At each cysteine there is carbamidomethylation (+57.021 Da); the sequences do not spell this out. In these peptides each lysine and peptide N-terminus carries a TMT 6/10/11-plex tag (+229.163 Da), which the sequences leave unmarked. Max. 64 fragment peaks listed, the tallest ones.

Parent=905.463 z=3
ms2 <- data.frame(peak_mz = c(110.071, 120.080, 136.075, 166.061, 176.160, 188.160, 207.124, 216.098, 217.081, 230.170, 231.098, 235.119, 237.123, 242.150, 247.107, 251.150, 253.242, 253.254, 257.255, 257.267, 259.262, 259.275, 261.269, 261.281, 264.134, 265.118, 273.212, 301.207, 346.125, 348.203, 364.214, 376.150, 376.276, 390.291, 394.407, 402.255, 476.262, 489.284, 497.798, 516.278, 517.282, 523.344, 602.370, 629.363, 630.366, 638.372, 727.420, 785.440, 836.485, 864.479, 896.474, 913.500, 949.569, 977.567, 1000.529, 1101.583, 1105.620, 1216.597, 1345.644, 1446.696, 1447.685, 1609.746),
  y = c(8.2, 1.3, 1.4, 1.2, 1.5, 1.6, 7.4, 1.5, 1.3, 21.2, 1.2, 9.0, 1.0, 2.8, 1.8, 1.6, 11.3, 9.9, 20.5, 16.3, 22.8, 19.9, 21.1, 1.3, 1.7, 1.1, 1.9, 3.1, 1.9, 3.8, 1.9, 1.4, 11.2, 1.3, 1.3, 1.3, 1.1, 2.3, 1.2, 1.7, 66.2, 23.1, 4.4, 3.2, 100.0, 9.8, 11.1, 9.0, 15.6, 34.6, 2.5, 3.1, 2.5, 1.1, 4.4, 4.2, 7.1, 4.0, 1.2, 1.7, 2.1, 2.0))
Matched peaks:
- y1 +K, 376.28
- y2 +F, 523.34
- y3 +D, 638.37
- y4 +F, 785.44
- y5 +Q, 913.50
- y6 +S, 1000.53
- y7 +T, 1101.58
- y8 +D, 1216.60
- y9 +E, 1345.64
- y10 +T, 1446.70
- y11 +Y, 1609.75
- b1 +A, 301.21
- b2 +T, 402.26
- b3 +D, 517.28
- b4 +L, 630.37
- b5 +P, 727.42
- b6 +H, 864.48
- b7 +L, 977.57
- b7(2+), 489.28
- b8 +Q, 1105.62
- y5-17, 896.47
- a1, 273.21
- a4, 602.37
- a6, 836.49
- a7, 949.57
- int(PH-28), 207.12
- int(SQ), 216.10
- int(TD), 217.08
- int(TE), 231.10
- int(PH), 235.12
- int(YT-28), 237.12
- int(LQ), 242.15
- int(YT-18), 247.11
- int(HL), 251.15
- int(YT), 265.12
- int(TED), 346.13
- int(LPH), 348.20
- int(PHLQ), 476.26
- imm H, 110.07
- imm F, 120.08
- imm Y, 136.08
- cleaved tag, 230.17
ID: ATDLPHLQYTEDTSQFDFK
Confidence: 99%
Runners-up: none
Mods: only the fixed ones
Chemical formula: C117[13C]8H186N26[15N]2O39
Theoretical neutral mass: 2713.3641 Da
Bonds covered: 18 of 18
Protein match: Lysosomal protein NCU-G1 (MGAL_10B065666, A0A8B6FR73)
Residues: 205-223
Observed mass: 2713.367 Da
Order not fixed by the main ion series: none

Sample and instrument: The sample derives from Mytilus galloprovincialis. The sample: material: oocytes; multiplexed conditions: seawater control, DMSO 1.5 M, ethylene glycol 1.5 M, each cryoprotectant with flash freezing or monitored slow freezing; fraction: 4. Proteolytic enzyme: trypsin. MS instrument: LTQ Orbitrap Elite.